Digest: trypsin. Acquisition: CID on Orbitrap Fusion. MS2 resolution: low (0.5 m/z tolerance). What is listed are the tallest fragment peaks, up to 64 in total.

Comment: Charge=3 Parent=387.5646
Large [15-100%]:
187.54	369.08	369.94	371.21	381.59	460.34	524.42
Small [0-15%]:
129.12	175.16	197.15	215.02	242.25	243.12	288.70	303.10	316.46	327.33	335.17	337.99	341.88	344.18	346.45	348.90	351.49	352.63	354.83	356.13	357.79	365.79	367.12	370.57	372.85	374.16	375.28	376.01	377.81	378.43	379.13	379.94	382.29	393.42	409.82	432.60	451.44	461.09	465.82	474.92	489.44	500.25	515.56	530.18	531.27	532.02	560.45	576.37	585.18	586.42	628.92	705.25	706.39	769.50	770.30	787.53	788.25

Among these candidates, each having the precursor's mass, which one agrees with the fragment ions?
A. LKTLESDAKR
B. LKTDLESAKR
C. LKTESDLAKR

(A)
Matched b and y ions: 14 for A, 11 for B and 10 for C.

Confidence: confident, 99%
Matched peaks: y1 at 175.16 | y3 2+ at 187.54 | b2 at 242.25 | y5 2+ at 288.70 | y2 at 303.10 | y3 at 374.16 | parent-H2O 3+ at 381.59 | y7 2+ at 409.82 | y8-H2O 2+ at 451.44 | y8 2+ at 460.34 | y9 2+ at 524.42 | y5 at 576.37 | b5 at 585.18 | y6 at 705.25 | y6 isotope at 706.39